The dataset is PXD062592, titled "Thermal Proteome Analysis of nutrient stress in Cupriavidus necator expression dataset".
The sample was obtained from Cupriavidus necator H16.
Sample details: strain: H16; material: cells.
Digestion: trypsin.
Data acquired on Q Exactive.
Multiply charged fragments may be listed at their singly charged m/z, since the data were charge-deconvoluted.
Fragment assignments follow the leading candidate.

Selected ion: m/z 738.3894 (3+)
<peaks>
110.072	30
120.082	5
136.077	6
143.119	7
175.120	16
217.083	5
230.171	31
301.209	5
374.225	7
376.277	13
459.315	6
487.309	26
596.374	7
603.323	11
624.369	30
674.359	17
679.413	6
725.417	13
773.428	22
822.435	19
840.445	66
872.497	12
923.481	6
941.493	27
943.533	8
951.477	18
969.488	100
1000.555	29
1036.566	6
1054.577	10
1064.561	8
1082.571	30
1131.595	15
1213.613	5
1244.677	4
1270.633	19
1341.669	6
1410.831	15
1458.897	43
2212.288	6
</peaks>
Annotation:
175.120	y1 +R
603.323	y6
674.359	y7 +A
773.428	y8 +V
872.497	y9 +V
943.533	y10 +A
1000.555	y11 +G
1131.595	y12 +M
1244.677	y13 +L
374.225	b2 +[+229.1629]-GS
487.309	b3 +L
624.369	b4 +H
725.417	b5 +T
840.445	b6 +D
969.488	b7 +E
1082.571	b8 +L
1213.613	b9 +M
1270.633	b10 +G
1341.669	b11 +A
822.435	b6-H2O
951.477	b7-H2O
1064.561	b8-H2O
459.315	a3
596.374	a4
941.493	a7
1054.577	a8
217.083	internal TD
110.072	imm. H
230.171	tag ion
Putative IDs:
- [+229.1629]-GSLHTDELMGAVVAGNSGLR (99%)
Elemental formula: C90[13C]4H158N27[15N]O31S; Calculated mass: 2212.1473 Da; Mass error: -0.4 ppm; Matched intensity: 84%; Bonds covered: 14 of 19; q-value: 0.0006; Protein match: Phosphate acetyltransferase (pta1, Q0K0Q8); Location: 101-120; Residues whose order the peaks leave open: G1-S2, G15-L19